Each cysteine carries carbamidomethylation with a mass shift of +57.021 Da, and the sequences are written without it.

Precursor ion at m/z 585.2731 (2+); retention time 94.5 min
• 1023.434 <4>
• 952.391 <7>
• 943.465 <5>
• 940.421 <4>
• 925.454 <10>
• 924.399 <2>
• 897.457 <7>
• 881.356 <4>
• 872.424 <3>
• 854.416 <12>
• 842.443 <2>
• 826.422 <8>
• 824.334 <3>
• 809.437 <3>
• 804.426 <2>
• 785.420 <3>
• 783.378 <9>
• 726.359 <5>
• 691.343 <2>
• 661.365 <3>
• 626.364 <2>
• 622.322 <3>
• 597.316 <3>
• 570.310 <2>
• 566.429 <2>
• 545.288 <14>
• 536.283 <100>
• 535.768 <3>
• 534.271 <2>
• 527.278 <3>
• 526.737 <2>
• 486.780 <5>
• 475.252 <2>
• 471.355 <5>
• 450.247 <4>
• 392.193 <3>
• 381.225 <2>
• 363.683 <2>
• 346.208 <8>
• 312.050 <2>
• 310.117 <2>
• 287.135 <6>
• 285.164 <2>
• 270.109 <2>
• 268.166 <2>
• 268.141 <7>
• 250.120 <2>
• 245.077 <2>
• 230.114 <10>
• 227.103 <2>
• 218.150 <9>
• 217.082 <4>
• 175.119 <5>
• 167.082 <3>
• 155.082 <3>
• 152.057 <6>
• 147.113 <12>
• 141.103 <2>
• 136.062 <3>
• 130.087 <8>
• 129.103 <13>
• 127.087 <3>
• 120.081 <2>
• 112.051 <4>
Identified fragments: [(120.081, "F immonium"), (129.103, "y1-H2O"), (130.087, "y1-NH3"), (147.113, "y1"), (218.150, "y2"), (268.141, "b2"), (346.208, "y4"), (363.683, "b6-H3PO4²⁺"), (381.225, "b3"), (392.193, "b7-H3PO4²⁺"), (450.247, "b4-H3PO4"), (475.252, "y5"), (536.283, "prec-H3PO4²⁺"), (597.316, "b5-H3PO4"), (622.322, "y6"), (691.343, "y7-H3PO4"), (726.359, "b6-H3PO4"), (783.378, "b7-H3PO4"), (804.426, "y8-H3PO4"), (824.334, "b6"), (854.416, "b8-H3PO4"), (881.356, "b7"), (924.399, "a8"), (925.454, "b9-H3PO4"), (952.391, "b8"), (1023.434, "b9")]
Peptide call: (pyro)-QRLS(ph)FEGAAK
Match confidence: near certain, 99%
Modified residues: cyclisation to pyroglutamate on the N-terminus and phosphorylation on S4
Elemental formula: C48H77N14O18P
Calculated mass: 1168.5278 Da
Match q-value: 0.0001
Protein match: Centromere protein V (Cenpv, Q9CXS4)
Residues: 102-111

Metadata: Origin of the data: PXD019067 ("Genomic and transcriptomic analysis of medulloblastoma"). Sample from Mus musculus. Conditions of this sample: material: cerebellar neural progenitor cells (primary culture); extract: phosphopeptides. The protease used was trypsin. Acquisition instrument: LTQ Orbitrap Elite.